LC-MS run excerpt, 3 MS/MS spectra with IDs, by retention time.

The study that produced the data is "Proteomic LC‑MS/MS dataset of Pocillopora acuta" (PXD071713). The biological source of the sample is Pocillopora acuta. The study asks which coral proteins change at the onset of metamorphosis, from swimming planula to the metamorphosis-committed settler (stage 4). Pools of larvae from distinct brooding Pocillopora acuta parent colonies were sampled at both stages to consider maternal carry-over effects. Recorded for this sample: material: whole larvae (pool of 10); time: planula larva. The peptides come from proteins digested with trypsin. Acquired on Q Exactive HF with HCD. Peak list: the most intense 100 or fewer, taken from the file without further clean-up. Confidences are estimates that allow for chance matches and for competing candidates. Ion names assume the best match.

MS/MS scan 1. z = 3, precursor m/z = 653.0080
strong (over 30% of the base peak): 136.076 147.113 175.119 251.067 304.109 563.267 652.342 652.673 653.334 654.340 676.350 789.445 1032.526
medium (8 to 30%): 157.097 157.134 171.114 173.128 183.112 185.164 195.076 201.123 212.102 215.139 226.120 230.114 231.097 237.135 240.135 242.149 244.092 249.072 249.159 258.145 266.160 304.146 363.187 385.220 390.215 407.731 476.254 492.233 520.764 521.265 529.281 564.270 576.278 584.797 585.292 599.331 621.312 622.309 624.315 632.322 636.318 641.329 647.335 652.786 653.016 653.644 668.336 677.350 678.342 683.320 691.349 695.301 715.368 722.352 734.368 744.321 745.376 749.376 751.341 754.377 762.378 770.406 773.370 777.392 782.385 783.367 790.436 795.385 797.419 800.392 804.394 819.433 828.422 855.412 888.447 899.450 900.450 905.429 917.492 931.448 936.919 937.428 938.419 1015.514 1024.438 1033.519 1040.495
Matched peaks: y1 (147.113) | y3 (363.187) | y4 (492.233) | y5 (563.267) | y6 (676.350) | y7 (789.445) | y8 (917.492) | y9 (1032.526) | b2 (266.160) | b5 (599.331) | b7 (797.419) | b9++ (520.764) | b10++ (584.797) | b11++ (641.329) | y2-H2O (258.145) | y8-NH3 (900.450) | y9-NH3 (1015.514) | y11-H2O++ (622.309) | b7-H2O++ (390.215) | b10-NH3++ (576.278) | b11-H2O++ (632.322) | parent-NH3+++ (647.335) | imm(Y) (136.076) | b9++ 13C (521.265) | y5 13C (564.270) | y6 13C (677.350)
Putative IDs:
  HKYIGPTQDQLIAESEK - 99%
Share of listed intensity explained: 32%; Cleavages seen: 11 of 16; Precursor neutral mass: 1956.002 Da

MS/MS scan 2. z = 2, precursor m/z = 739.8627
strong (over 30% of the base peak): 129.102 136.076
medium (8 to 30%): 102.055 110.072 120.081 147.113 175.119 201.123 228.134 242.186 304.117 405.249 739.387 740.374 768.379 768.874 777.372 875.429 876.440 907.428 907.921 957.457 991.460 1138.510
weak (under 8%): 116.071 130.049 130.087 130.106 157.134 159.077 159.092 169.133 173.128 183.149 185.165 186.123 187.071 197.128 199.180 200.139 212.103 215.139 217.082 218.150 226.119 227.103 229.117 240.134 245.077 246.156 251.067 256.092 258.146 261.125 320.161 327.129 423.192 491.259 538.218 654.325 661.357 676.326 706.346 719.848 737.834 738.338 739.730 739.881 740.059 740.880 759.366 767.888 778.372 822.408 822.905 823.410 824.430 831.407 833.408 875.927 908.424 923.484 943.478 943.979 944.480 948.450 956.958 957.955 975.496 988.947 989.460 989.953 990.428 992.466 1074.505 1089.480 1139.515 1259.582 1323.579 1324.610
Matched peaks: y1 (175.119) | y2 (246.156) | y6 (676.326) | y7 (777.372) | y9 (991.460) | y10 (1138.510) | b3 (228.134) | b10 (975.496) | y7-H2O (759.366) | y10-CH4SO (1074.505) | a3 (200.139) | imm(E) (102.055) | y7 13C (778.372) | y9 13C (992.466) | y10 13C (1139.515)
Putative IDs:
  GGIIM(ox)DVTTAEEAR - 90%
Share of listed intensity explained: 13%; Cleavages seen: 8 of 13; Precursor neutral mass: 1477.711 Da

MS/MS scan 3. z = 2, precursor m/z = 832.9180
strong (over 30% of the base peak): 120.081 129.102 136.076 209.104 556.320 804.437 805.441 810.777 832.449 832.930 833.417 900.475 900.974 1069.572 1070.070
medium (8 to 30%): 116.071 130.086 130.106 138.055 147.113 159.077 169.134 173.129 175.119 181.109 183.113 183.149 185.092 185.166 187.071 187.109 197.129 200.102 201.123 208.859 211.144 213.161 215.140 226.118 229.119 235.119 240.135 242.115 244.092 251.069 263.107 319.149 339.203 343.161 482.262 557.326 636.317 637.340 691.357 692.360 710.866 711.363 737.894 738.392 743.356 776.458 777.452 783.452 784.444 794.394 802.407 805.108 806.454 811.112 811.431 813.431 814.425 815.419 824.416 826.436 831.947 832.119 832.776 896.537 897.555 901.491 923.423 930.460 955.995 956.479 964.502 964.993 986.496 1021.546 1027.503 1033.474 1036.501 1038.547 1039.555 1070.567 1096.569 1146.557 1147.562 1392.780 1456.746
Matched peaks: y1 (147.113) | y4 (482.262) | y13 (1456.746) | b2 (209.104) | b6 (636.317) | b8 (794.394) | b9 (923.423) | b10 (1036.501) | y1-H2O (129.102) | y1-NH3 (130.086) | y2-NH3 (201.123) | b3-H2O (319.149) | a2 (181.109) | parent-NH3++ (824.416) | imm(F) (120.081) | imm(Y) (136.076) | y1-H2O 13C (130.106)
Putative IDs:
  HAQALDSAELFTYAK - 99%
Share of listed intensity explained: 20%; Cleavages seen: 7 of 14; Precursor neutral mass: 1663.821 Da